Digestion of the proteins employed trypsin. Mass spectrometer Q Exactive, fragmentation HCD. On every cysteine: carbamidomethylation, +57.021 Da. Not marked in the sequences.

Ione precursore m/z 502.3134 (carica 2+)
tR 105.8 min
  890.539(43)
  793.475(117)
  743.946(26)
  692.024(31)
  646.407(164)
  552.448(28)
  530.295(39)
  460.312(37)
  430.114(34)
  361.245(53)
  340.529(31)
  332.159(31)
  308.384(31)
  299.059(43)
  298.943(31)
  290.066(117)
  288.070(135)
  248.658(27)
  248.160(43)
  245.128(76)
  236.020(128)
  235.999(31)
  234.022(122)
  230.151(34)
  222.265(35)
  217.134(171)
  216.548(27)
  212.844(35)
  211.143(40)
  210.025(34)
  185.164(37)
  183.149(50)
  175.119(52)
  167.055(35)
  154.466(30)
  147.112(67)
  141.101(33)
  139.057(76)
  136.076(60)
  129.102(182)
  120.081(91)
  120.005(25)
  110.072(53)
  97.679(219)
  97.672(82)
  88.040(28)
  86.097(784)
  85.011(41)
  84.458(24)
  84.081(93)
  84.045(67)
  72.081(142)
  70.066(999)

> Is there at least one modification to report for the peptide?
No, there is none to report.

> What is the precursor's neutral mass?
M = (m/z − 1.00728) × 2 = 1002.612 Da.

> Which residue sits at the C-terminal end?
It is lysine (K).

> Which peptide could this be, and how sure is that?
  IPFSVVLTK [very high, 99%]

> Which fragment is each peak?
ion	m/z
y(1)	147.112
y(2)	248.160
y(3)	361.245
y(4)	460.312
y(6)	646.407
y(7)	793.475
y(8)	890.539
b(2)	211.143
y(1)-H2O	129.102
y(2)-H2O	230.151
a(2)	183.149
internal PF-CO	217.134
internal PF	245.128
internal PFS	332.159
internal PFSVV	530.295
Imm-P	70.066
Imm-V	72.081
Imm-K-NH3	84.081
Imm-L/I	86.097
Imm-F	120.081

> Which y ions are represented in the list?
y1, y2, y3, y4, y6, y7 and y8.

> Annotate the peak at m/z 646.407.
Peak m/z 646.407 -> y(6): the last 6 residues (SVVLTK), charge 1+.

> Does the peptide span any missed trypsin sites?
Missed cleavages: none.

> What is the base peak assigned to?
Ion Imm-P is the peak at m/z 70.066: the immonium ion of proline.